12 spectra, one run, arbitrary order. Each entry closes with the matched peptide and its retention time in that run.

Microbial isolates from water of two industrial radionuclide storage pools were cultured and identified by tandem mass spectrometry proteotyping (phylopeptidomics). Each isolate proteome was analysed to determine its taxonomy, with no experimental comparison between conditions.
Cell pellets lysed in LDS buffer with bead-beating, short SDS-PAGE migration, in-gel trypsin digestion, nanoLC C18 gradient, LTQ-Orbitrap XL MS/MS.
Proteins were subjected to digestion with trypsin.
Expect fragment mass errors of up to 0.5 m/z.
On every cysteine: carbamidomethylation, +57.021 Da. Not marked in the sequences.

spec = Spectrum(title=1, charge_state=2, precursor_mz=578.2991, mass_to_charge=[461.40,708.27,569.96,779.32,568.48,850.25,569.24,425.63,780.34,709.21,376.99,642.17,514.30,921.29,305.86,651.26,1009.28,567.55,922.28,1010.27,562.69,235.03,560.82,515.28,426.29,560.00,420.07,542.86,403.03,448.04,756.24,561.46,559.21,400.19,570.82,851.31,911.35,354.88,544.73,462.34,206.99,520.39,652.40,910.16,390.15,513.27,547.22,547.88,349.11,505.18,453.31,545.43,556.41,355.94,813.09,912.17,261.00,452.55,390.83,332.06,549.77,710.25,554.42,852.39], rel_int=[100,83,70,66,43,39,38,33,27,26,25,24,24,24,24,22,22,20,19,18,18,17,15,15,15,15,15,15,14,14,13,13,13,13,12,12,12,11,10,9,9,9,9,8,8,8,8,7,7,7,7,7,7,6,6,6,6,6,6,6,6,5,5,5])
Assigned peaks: 400.19 is y4, 514.30 is y5, 651.26 is y6, 708.27 is y7, 354.88 is y7++, 779.32 is y8, 390.15 is y8++, 850.25 is y9, 425.63 is y9++, 921.29 is y10, 461.40 is y10++, 542.86 is y11++, 235.03 is b2, 305.86 is b3, 376.99 is b4, 448.04 is b5, 505.18 is b6, 642.17 is b7, 756.24 is b8, 813.09 is b9, 910.16 is b10, 1009.28 is b11, 206.99 is a2, 349.11 is a4, 420.07 is a5, 652.40 is y6 M+1, 709.21 is y7 M+1, 780.34 is y8 M+1, 851.31 is y9 M+1
Putative peptide: AYAAAGHNGPVK
Match confidence: 99%
RT: 5.9 min

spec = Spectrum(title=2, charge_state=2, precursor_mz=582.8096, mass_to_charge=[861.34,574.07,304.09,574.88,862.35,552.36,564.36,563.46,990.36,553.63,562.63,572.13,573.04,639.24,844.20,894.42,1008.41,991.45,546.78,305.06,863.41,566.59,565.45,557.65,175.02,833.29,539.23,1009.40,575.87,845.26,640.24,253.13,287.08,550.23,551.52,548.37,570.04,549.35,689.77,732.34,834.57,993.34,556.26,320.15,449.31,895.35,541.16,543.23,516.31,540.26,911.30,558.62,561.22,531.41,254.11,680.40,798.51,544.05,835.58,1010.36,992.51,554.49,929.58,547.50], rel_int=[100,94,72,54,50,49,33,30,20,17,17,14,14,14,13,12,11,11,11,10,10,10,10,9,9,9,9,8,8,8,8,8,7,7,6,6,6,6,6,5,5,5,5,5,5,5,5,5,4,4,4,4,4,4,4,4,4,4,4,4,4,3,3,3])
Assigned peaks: 175.02 is y1, 304.09 is y2, 911.30 is y8, 1008.41 is y9, 254.11 is b2, 564.36 is b5, 732.34 is b7, 861.34 is b8, 990.36 is b9, 287.08 is y2-NH3, 894.42 is y8-NH3, 574.07 is precursor-H2O++, 565.45 is b5 M+1, 862.35 is b8 M+1, 895.35 is y8-NH3 M+1, 991.45 is b9 M+1, 1009.40 is y9 M+1
Putative peptide: RPNPVPAEER
Match confidence: 95%
RT: 6.6 min

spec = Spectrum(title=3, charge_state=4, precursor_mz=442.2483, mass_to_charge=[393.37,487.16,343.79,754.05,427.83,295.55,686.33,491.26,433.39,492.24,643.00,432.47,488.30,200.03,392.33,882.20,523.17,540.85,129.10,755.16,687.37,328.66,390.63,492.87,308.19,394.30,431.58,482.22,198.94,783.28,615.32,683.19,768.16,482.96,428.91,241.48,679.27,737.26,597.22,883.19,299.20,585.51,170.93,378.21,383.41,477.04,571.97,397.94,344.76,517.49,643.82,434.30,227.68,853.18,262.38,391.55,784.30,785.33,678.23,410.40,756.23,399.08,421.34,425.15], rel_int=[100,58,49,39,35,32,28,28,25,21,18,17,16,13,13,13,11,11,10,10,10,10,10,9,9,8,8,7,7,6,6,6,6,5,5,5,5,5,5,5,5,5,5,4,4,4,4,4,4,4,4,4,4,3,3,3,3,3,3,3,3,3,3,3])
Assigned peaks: 487.16 is y4, 615.32 is y5, 308.19 is y5++, 686.33 is y6, 343.79 is y6++, 393.37 is y7++, 295.55 is y8+++, 328.66 is y9+++, 390.63 is y10+++, 643.00 is y11++, 678.23 is y12++, 523.17 is y14+++, 200.03 is b2, 482.22 is b5, 783.28 is b7, 392.33 is b7++, 491.26 is b9++, 540.85 is b10++, 488.30 is y4 M+1, 687.37 is y6 M+1, 784.30 is b7 M+1
Putative peptide: AKNPADWVVVAKPQSR
Match confidence: 99%
RT: 13.0 min

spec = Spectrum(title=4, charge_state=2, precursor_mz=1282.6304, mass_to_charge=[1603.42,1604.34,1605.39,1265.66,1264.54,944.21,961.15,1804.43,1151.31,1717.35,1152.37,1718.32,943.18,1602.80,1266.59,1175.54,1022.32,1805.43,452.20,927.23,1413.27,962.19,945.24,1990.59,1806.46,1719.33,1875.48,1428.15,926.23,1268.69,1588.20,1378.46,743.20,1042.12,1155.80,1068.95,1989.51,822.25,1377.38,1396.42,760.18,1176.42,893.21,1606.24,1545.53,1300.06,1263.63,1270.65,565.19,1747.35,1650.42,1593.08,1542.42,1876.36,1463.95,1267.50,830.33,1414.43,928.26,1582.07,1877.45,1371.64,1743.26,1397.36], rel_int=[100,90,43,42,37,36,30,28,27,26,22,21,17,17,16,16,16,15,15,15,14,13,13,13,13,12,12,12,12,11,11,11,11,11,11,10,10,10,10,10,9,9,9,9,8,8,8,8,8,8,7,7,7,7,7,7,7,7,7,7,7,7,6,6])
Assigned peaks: 452.20 is y4, 565.19 is y5, 822.25 is y7, 893.21 is y8, 1022.32 is y9, 1151.31 is y10, 1264.54 is y11, 1377.38 is y12, 1603.42 is y14, 1717.35 is y15, 1804.43 is y16, 1875.48 is y17, 1989.51 is y18, 1068.95 is y19++, 1175.54 is y21++, 760.18 is b7, 961.15 is b9, 1413.27 is b13, 1542.42 is b14, 743.20 is b7-NH3, 830.33 is b8-NH3, 943.18 is b9-H2O, 944.21 is b9-NH3, 1396.42 is b13-NH3, 945.24 is b9-NH3 M+1, 962.19 is b9 M+1, 1152.37 is y10 M+1, 1397.36 is b13-NH3 M+1, 1414.43 is b13 M+1, 1604.34 is y14 M+1, 1718.32 is y15 M+1, 1805.43 is y16 M+1, 1876.36 is y17 M+1, 1990.59 is y18 M+1
Putative peptide: TLNVFNASNPELLEEAEQISSMK
Match confidence: 99%
RT: 28.7 min

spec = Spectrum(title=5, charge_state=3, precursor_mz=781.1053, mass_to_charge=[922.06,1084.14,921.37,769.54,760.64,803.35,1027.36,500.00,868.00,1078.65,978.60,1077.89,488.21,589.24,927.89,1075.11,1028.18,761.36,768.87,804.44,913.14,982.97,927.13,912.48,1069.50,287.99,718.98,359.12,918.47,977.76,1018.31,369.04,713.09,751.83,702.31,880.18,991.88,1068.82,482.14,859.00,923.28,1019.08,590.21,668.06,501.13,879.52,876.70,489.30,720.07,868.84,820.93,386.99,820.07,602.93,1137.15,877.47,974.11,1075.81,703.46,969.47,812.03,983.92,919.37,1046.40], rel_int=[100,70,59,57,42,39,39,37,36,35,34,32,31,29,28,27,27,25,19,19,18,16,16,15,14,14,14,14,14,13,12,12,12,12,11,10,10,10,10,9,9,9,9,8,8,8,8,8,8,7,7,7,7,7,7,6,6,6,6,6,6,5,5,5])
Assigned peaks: 359.12 is y3, 488.21 is y4, 589.24 is y5, 702.31 is y6, 803.35 is y7, 1046.40 is y10, 602.93 is y12++, 921.37 is y18++, 1077.89 is y21++, 386.99 is b4, 500.00 is b5, 927.89 is b19++, 991.88 is b20++, 1084.14 is b22++, 912.48 is y18-H2O++, 369.04 is b4-H2O, 482.14 is b5-H2O, 868.00 is b18-H2O++, 918.47 is b19-H2O++, 982.97 is b20-H2O++, 1075.11 is b22-H2O++, 287.99 is b3 or y2, 668.06 is b14-H2O++ or b7, 1027.36 is y20++ or b21++, 489.30 is y4 M+1, 501.13 is b5 M+1, 590.21 is y5 M+1, 703.46 is y6 M+1, 804.44 is y7 M+1
Putative peptide: SVTVIPAEVLQGTGSVTLTEALR
Match confidence: 99%
RT: 28.0 min

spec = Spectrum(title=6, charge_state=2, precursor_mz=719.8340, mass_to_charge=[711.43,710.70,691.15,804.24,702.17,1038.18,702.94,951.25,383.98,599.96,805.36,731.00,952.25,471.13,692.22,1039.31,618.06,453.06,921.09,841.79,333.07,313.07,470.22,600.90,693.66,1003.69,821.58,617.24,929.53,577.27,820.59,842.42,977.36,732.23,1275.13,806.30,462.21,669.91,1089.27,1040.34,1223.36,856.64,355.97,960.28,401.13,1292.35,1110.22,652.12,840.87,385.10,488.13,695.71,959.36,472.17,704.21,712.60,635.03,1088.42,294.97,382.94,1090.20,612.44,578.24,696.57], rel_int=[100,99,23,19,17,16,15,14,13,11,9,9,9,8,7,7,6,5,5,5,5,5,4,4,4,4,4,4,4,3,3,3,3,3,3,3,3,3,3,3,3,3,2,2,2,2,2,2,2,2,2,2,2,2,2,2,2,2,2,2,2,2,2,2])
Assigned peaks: 333.07 is y2, 462.21 is y3, 577.27 is y4, 691.15 is y5, 804.24 is y6, 951.25 is y7, 1038.18 is y8, 1223.36 is y10, 401.13 is b4, 488.13 is b5, 977.36 is b9, 1292.35 is b11, 313.07 is b3-NH3, 383.98 is b4-NH3, 470.22 is b5-H2O, 471.13 is b5-NH3, 617.24 is b6-H2O, 618.06 is b6-NH3, 959.36 is b9-H2O, 960.28 is b9-NH3, 1088.42 is b10-H2O, 1089.27 is b10-NH3, 710.70 is precursor-H2O++, 385.10 is b4-NH3 M+1, 472.17 is b5-NH3 M+1, 692.22 is y5 M+1, 805.36 is y6 M+1, 952.25 is y7 M+1, 1039.31 is y8 M+1, 1090.20 is b10-NH3 M+1
Putative peptide: QSNASFINDEWK
Match confidence: 99%
RT: 17.4 min

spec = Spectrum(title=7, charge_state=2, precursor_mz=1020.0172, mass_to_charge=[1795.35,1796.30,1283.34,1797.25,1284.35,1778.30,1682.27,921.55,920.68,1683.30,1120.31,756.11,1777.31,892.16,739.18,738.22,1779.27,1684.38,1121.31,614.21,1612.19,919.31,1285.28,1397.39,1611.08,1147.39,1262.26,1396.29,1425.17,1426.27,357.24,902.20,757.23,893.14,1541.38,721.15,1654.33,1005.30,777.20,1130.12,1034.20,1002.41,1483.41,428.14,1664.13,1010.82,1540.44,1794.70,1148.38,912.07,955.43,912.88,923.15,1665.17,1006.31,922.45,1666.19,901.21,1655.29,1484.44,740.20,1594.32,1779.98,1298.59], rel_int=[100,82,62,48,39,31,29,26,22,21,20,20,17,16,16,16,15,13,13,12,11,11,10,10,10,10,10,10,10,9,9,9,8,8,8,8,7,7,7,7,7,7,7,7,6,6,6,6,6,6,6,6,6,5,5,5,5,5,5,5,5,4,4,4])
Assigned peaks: 428.14 is y4, 614.21 is y5, 777.20 is y6, 892.16 is y7, 1005.30 is y8, 1120.31 is y9, 1283.34 is y10, 1396.29 is y11, 1483.41 is y12, 1540.44 is y13, 920.68 is y15++, 756.11 is b7, 919.31 is b8, 1034.20 is b9, 1147.39 is b10, 1262.26 is b11, 738.22 is b7-H2O, 739.18 is b7-NH3, 901.21 is b8-H2O, 902.20 is b8-NH3, 1397.39 is a12, 357.24 is y3 or a3, 1010.82 is precursor-H2O++, 740.20 is b7-NH3 M+1, 757.23 is b7 M+1, 893.14 is y7 M+1, 1121.31 is y9 M+1, 1148.38 is b10 M+1, 1284.35 is y10 M+1, 1484.44 is y12 M+1
Putative peptide: VVWNGSIYDLDYWAIPK
Match confidence: 99%
RT: 30.0 min

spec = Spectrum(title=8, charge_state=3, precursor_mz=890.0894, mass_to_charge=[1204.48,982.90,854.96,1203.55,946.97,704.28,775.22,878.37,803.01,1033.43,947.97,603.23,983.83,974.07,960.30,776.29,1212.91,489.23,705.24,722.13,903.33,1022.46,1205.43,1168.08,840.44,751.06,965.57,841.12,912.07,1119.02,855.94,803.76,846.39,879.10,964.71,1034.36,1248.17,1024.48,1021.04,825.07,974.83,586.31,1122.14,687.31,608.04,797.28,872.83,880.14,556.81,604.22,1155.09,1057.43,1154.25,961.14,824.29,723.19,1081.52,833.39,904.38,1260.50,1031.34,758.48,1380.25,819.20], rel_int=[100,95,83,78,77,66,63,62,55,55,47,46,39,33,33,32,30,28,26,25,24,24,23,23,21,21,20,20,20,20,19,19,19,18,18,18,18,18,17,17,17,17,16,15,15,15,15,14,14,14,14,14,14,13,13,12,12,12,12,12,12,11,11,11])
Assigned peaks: 489.23 is y4, 603.23 is y5, 704.28 is y6, 775.22 is y7, 846.39 is y8, 903.33 is y9, 960.30 is y10, 1031.34 is y11, 751.06 is y15++, 824.29 is y16++, 974.07 is y19++, 1212.91 is y23++, 608.04 is b5, 722.13 is b6, 854.96 is b15++, 912.07 is b17++, 982.90 is b19++, 1033.43 is b20++, 1119.02 is b22++, 1024.48 is b20-H2O++, 1081.52 is b21-H2O++, 819.20 is b7 or b14++, 604.22 is y5 M+1, 705.24 is y6 M+1, 723.19 is b6 M+1, 776.29 is y7 M+1, 904.38 is y9 M+1, 961.14 is y10 M+1
Putative peptide: LMYEANPMAFLVEQAGGAATNGEQR
Match confidence: 99%
RT: 29.0 min

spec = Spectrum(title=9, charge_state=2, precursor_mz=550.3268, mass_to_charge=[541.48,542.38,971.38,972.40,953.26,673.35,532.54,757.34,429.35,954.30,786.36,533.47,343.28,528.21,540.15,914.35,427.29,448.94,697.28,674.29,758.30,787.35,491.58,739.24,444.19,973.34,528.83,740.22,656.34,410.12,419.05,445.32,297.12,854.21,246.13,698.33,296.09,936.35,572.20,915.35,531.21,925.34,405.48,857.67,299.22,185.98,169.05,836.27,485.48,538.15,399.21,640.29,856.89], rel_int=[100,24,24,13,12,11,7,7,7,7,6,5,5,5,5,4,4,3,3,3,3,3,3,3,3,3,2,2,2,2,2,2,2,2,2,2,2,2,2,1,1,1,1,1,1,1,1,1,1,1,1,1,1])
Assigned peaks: 343.28 is y3, 444.19 is y4, 673.35 is y6, 786.36 is y7, 914.35 is y8, 971.38 is y9, 528.21 is b5, 757.34 is b7, 953.26 is b9, 739.24 is b7-H2O, 541.48 is precursor-H2O++, 674.29 is y6 M+1, 758.30 is b7 M+1, 787.35 is y7 M+1, 915.35 is y8 M+1, 954.30 is b9 M+1, 972.40 is y9 M+1
Putative peptide: KGQITQTPVK
Match confidence: 99%
RT: 6.2 min

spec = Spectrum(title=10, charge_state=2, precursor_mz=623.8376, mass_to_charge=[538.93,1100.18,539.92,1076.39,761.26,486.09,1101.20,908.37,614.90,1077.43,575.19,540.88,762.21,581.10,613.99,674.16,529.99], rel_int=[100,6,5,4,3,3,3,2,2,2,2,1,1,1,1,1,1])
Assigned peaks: 575.19 is y5, 761.26 is y7, 908.37 is y8, 1076.39 is y10, 538.93 is y10++, 486.09 is b5, 614.90 is precursor-H2O++, 762.21 is y7 M+1, 1077.43 is y10 M+1
Putative peptide: GIPAFSVDEAIK
Match confidence: 99%
RT: 20.8 min

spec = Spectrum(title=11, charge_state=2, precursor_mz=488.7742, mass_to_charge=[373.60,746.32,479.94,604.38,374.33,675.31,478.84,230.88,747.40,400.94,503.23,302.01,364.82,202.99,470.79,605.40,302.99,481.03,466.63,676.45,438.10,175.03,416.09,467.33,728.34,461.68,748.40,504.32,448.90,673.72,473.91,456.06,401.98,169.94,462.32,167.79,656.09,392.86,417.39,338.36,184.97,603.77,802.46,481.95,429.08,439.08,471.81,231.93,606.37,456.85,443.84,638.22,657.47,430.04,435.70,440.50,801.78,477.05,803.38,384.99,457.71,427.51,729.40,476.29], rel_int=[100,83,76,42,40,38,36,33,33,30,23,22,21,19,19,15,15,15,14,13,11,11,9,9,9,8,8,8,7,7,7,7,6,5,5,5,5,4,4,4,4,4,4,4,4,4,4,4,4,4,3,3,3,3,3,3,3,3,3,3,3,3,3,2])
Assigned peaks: 175.03 is y1, 416.09 is y3, 503.23 is y4, 604.38 is y5, 675.31 is y6, 746.32 is y7, 373.60 is y7++, 438.10 is y8++, 230.88 is b2, 302.01 is b3, 802.46 is b8, 728.34 is y7-H2O, 364.82 is y7-H2O++, 456.06 is b5-H2O, 202.99 is a2, 479.94 is precursor-H2O++, 504.32 is y4 M+1, 605.40 is y5 M+1, 676.45 is y6 M+1, 747.40 is y7 M+1
Putative peptide: TEAATSLKR
Match confidence: 99%
RT: 5.5 min

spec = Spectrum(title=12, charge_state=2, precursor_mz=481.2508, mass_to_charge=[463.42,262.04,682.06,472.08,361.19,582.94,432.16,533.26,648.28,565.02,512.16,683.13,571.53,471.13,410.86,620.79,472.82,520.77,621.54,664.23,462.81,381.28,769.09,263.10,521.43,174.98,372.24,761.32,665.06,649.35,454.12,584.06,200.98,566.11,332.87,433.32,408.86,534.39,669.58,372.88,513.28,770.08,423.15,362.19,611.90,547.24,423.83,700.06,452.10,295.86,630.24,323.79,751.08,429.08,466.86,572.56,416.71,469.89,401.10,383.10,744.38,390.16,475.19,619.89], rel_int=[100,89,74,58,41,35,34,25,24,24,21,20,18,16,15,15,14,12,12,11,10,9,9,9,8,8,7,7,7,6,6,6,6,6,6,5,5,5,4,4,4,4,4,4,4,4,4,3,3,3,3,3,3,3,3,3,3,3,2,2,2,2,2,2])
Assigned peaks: 174.98 is y1, 262.04 is y2, 361.19 is y3, 432.16 is y4, 533.26 is y5, 648.28 is y6, 761.32 is y7, 381.28 is y7++, 416.71 is y8++, 200.98 is b2, 429.08 is b4, 630.24 is y6-H2O, 744.38 is y7-NH3, 512.16 is b5-H2O, 472.08 is precursor-H2O++, 362.19 is y3 M+1, 433.32 is y4 M+1, 513.28 is b5-H2O M+1, 534.39 is y5 M+1, 649.35 is y6 M+1
Putative peptide: EALDTAVSR
Match confidence: 99%
RT: 10.1 min